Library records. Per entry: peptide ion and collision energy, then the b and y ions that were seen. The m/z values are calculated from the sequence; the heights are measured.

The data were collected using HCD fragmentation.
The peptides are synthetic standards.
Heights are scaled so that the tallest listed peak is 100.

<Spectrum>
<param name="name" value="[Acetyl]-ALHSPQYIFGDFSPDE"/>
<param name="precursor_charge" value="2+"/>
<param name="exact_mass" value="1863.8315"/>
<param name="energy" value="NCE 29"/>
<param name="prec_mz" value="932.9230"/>
<mz_values>148.060 263.087 360.140 364.198 447.172 451.230 476.748 550.282 594.241 676.341 753.357 766.289 839.405 913.357 952.489 1026.442 1099.557 1156.579 1271.605 1418.674 1505.706</mz_values>
<intensity_values>2 9 100 5 27 15 2 1 2 6 1 5 13 8 25 1 12 2 9 10 15</intensity_values>
<ion>"y_1" "y_2" "y_3" "b_3" "y_4" "b_4" "b_8^2" "b_9^2" "y_5" "b_6" "b_13^2" "y_7" "b_7" "y_8" "b_8" "y_9" "b_9" "b_10" "b_11" "b_12" "b_13"</ion>
</Spectrum>

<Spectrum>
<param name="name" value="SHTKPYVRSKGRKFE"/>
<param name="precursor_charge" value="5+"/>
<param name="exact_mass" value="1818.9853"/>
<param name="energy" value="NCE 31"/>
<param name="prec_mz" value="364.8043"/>
<mz_values>148.060 225.098 227.624 295.129 326.146 369.552 382.724 423.907 426.240 454.241 456.258 504.291 553.825 635.357 636.346 683.883 851.473</mz_values>
<intensity_values>16 100 3 3 20 9 3 40 3 4 59 4 28 77 27 17 3</intensity_values>
<ion>"y_1" "b_2" "b_4^2" "y_2" "b_3" "y_9^3" "y_6^2" "y_10^3" "y_7^2" "b_4" "y_11^3" "y_8^2" "y_9^2" "y_10^2" "y_5" "y_11^2" "y_7"</ion>
</Spectrum>

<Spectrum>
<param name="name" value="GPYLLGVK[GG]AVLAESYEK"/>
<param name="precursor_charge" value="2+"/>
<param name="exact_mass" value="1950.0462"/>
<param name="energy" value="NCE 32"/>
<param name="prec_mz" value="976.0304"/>
<mz_values>147.113 155.081 276.155 318.145 431.229 439.219 526.251 544.313 601.334 626.333 655.293 700.403 726.330 760.920 817.462 839.415 938.483 942.541 1009.520 1013.578 1112.646 1251.658 1350.726 1407.748 1520.832</mz_values>
<intensity_values>14 31 13 98 49 12 26 22 11 5 19 12 38 5 5 41 28 10 46 5 7 48 19 100 36</intensity_values>
<ion>"y_1" "b_2" "y_2" "b_3" "b_4" "y_3" "y_4" "b_5" "b_6" "y_10^2" "y_5" "b_7" "y_6" "y_13^2" "y_14^2" "y_7" "y_8" "b_8" "y_9" "b_9" "b_10" "y_10" "y_11" "y_12" "y_13"</ion>
</Spectrum>

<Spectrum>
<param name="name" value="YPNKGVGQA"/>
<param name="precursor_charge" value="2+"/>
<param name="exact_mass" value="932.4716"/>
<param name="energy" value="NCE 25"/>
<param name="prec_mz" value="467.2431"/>
<mz_values>218.114 261.123 275.135 375.166 385.711 422.719 431.225 503.261 559.320 560.283 659.351 673.363 716.373 770.416 844.431</mz_values>
<intensity_values>3 9 6 1 100 11 2 3 3 1 11 25 6 38 3</intensity_values>
<ion>"y_2" "b_2" "y_3" "b_3" "y_8^2" "b_8^2" "y_5" "b_4" "y_6" "b_5" "b_6" "y_7" "b_7" "y_8" "b_8"</ion>
</Spectrum>

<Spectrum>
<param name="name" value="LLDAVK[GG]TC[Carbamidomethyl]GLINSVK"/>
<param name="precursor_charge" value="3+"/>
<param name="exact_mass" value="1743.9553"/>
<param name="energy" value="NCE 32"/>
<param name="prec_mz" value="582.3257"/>
<mz_values>147.113 227.175 246.181 333.213 342.202 413.239 445.742 447.256 496.266 512.308 560.340 617.335 666.869 673.424 702.387 730.446 759.901 816.443 890.476 991.524 1072.546 1233.662 1332.730</mz_values>
<intensity_values>19 35 5 12 28 13 3 32 2 4 33 59 24 9 8 44 17 8 50 100 3 27 3</intensity_values>
<ion>"y_1" "b_2" "y_2" "y_3" "b_3" "b_4" "y_8^2" "y_4" "y_9^2" "b_5" "y_5" "y_10^2" "y_11^2" "y_6" "y_12^2" "y_7" "y_13^2" "y_14^2" "y_8" "y_9" "b_9" "y_10" "y_11"</ion>
</Spectrum>

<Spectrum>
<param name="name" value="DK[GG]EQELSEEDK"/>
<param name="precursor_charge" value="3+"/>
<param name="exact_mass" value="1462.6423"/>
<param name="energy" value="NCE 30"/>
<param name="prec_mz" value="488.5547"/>
<mz_values>147.113 262.140 304.132 308.140 358.172 360.674 372.662 391.182 487.215 520.225 607.257 615.273 720.341 744.316 849.384 857.400</mz_values>
<intensity_values>7 17 4 2 8 3 3 13 10 17 100 11 30 27 9 1</intensity_values>
<ion>"y_1" "y_2" "y_5^2" "b_4^2" "b_2" "y_6^2" "b_5^2" "y_3" "b_3" "y_4" "y_5" "b_4" "y_6" "b_5" "y_7" "b_6"</ion>
</Spectrum>

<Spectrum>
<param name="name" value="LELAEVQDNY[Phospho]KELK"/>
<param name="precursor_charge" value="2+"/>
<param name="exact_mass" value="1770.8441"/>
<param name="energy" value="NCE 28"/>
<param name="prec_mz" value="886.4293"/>
<mz_values>147.113 243.134 260.197 356.218 427.255 556.298 608.784 655.366 673.305 708.824 765.366 874.407 989.434 1117.493 1216.561 1345.604 1416.641</mz_values>
<intensity_values>32 71 17 32 27 16 11 11 17 51 100 36 44 42 87 37 32</intensity_values>
<ion>"y_1" "b_2" "y_2" "b_3" "b_4" "b_5" "y_9^2" "b_6" "y_10^2" "y_11^2" "y_12^2" "y_6" "y_7" "y_8" "y_9" "y_10" "y_11"</ion>
</Spectrum>